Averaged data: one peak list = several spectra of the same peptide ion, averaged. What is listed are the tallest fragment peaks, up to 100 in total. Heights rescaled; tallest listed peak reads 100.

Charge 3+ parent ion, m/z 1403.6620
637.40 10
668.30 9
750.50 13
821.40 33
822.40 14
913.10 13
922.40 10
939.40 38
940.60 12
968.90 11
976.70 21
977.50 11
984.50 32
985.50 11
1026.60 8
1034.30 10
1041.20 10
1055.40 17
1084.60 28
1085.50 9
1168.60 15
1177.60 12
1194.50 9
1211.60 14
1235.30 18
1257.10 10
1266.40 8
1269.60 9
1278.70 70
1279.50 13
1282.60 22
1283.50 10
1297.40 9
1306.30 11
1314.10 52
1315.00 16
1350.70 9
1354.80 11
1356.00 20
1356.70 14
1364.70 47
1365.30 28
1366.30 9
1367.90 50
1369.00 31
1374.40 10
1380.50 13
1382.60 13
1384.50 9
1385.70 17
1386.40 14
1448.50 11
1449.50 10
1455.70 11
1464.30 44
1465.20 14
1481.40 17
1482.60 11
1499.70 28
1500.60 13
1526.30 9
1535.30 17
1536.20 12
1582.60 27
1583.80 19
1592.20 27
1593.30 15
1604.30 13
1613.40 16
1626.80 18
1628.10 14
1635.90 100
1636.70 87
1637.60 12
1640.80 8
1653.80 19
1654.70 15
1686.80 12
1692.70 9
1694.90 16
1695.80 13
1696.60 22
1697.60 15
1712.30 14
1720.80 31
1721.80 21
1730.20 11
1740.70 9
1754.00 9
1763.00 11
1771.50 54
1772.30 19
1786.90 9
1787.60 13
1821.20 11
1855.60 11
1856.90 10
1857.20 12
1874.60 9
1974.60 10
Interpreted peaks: 1635.90 = y34^2+, 1278.70 = y26^2+, 1771.50 = y37^2+, 1314.10 = y27^2+ or b27^2+, 1364.70 = y28^2+, 1464.30 = y30^2+, 939.40 = b9, 821.40 = y7, 984.50 = y8, 1720.80 = y36^2+, 1084.60 = y22^2+, 1499.70 = y31^2+, 1582.60 = y16 or b16, 1592.20 = y33^2+, 1282.60 = b13, 1696.60 = y18, 1653.80 = b17, 1235.30 = y25^2+, 1535.30 = y32^2+, 1055.40 = y9, 1694.90 = b36^2+, 1613.40 = b35^2+, 1697.60 = y18 iso1, 1654.70 = b17 iso1, 1168.60 = y10, 822.40 = y7 iso1, 1211.60 = b12, 1177.60 = y24^2+, 940.60 = b9 iso1, 1730.20 = b37^2+, 985.50 = y8 iso1, 922.40 = b9-NH3, 1283.50 = b13 iso1, 1257.10 = b25^2+, 637.40 = y5, 1974.60 = b41^2+, 1041.20 = y21^2+, 1194.50 = b12-NH3, 1297.40 = y11, 1740.70 = b18, 1786.90 = b38^2+, 668.30 = b6, 1026.60 = b10
Sequence: QLQQAVTGISNAAQATASDDASQQQGGGGGGGELAYALNNFDK
How sure: 0.98
Molecular formula: C174H274N54O68; Monoisotopic mass: 4207.9642 Da; Cleavages seen: 22 of 42; Order not shown by the fragments: Q1-V6, G8-I9, Q14-A15, T16-A17, D20-A21, N39-F41, D42-K43

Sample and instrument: Source species: Rattus norvegicus. Precursors were fragmented using CID. Low-resolution MS/MS; allow 0.5 m/z on fragment masses.